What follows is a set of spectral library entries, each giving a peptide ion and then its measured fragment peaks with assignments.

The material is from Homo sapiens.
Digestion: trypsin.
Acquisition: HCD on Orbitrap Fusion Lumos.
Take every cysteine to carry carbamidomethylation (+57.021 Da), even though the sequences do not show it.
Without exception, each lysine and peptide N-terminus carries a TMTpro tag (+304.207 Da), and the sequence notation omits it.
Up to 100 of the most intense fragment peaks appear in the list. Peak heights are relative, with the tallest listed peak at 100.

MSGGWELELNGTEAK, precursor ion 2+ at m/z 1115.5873
123.577(1)
123.953(1)
138.055(4)
139.398(1)
158.954(1)
161.023(1)
169.757(1)
177.128(1)
178.400(4)
178.404(35)
178.411(100)
181.811(1)
187.369(1)
194.876(1)
199.788(2)
204.086(2)
212.138(1)
218.084(1)
223.300(1)
225.146(1)
227.357(1)
230.170(9)
232.177(3)
305.214(9) [whole tag]
408.259(2) [a1]
417.458(1)
418.298(2)
436.255(9) [b1]
447.565(1)
450.316(2)
451.320(16) [y1]
452.283(2)
505.333(2) [y2-NH3]
522.356(12) [y2]
523.287(5) [b2]
524.368(1)
552.368(3)
577.143(1)
588.668(1)
633.387(2) [y3-H2O]
637.328(7) [b4]
651.398(5) [y3]
667.370(2)
673.545(1)
689.377(2)
699.266(1)
738.447(2)
752.447(3) [y4]
756.456(2)
795.414(5) [a5]
808.469(2)
809.468(11) [y5]
817.358(1)
821.485(2)
823.410(6) [b5]
838.171(1)
860.979(2)
865.509(3)
923.511(10) [y6]
924.452(2) [a6]
929.423(2)
952.450(14) [b6]
956.543(2)
957.538(2)
995.550(3)
1036.596(9) [y7]
1065.534(13) [b7]
1072.565(2)
1098.071(2)
1106.580(5) [precursor-H2O++]
1107.077(8) [precursor-NH3++]
1165.638(5) [y8]
1194.576(16) [b8]
1273.647(3)
1278.722(6) [y9]
1307.660(7) [b9]
1390.732(2) [y10-NH3]
1407.761(5) [y10]
1421.704(9) [b10]
1478.724(2) [b11]
1511.171(2)
1579.769(2) [b12]
1593.829(2) [y11]
1650.864(2) [y12]
1691.804(2)
1707.885(3) [y13]
1779.849(3) [b14]
1794.914(2) [y14]
1821.692(5)
1834.835(1)
1885.685(2)
Confidence: secure

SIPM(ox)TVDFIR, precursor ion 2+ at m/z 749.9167
120.081(1) [immonium F]
175.119(6) [y1]
178.404(3)
178.410(9)
230.170(2)
364.252(1) [a1]
392.247(9) [b1]
435.272(17) [y3]
477.336(6) [a2]
487.320(2) [b2-H2O]
496.240(1)
505.331(13) [b2]
550.299(1) [y4]
560.238(1) [internal PM(ox)TVD]
649.367(4) [y5]
695.905(2)
708.913(2)
717.918(100) [precursor-CH4SO++]
733.388(1) [y6-NH3]
740.911(2) [precursor-H2O++]
742.406(3)
758.383(3)
902.473(2)
930.504(13) [y8-CH4SO]
994.502(3) [y8]
1000.563(5) [b7-CH4SO]
1043.587(2) [y9-CH4SO]
1064.561(2) [b7]
1130.618(2)
1202.653(1)
1205.664(2)
1256.668(2)
1262.685(1)
1272.694(4)
1273.691(15)
1274.691(17)
1277.702(10)
1278.704(12)
1279.708(17)
1302.684(1)
1307.701(1)
1337.689(4)
1341.700(2)
1342.702(2)
1343.706(4)
Confidence: secure